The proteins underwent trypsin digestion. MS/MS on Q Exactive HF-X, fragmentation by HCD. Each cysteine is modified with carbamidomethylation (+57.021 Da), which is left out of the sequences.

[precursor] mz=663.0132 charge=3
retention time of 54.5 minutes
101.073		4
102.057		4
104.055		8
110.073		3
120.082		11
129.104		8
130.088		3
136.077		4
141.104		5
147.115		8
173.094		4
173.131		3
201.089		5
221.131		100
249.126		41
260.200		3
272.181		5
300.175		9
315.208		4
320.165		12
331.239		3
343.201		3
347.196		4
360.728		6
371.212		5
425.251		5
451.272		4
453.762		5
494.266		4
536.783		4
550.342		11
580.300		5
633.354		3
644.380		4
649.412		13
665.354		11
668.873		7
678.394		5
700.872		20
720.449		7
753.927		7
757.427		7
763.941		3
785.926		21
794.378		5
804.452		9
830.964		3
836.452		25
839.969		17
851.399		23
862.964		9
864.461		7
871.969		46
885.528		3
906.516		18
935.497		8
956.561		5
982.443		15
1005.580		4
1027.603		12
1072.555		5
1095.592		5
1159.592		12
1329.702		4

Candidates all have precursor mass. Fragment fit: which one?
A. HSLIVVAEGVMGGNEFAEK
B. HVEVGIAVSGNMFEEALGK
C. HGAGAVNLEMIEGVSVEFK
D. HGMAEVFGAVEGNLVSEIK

The answer is HSLIVVAEGVMGGNEFAEK, option A. Looking at matched b and y ions, we get 15 for A, 1 for B, 1 for C and 2 for D.

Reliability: 99%
Peaks accounted for: y1 = 147.12; y3 = 347.20; y4 = 494.27; y7 = 794.38; y8 = 851.40; y9 = 982.44; b4 = 451.27; b5 = 550.34; b6 = 649.41; b7 = 720.45; b7²⁺ = 360.73; b8²⁺ = 425.25; b9 = 906.52; b9²⁺ = 453.76; b10 = 1005.58; y1-H2O = 129.10; y1-NH3 = 130.09; immonium E = 102.06; immonium M = 104.06; immonium H = 110.07; immonium F = 120.08
Apparently also in the isolation window: LWAAQLINAAQK [z=2] - b2 = 300.18; b3 = 371.21; y6 = 644.38; y8 = 885.53; y9 = 956.56; y10 = 1027.60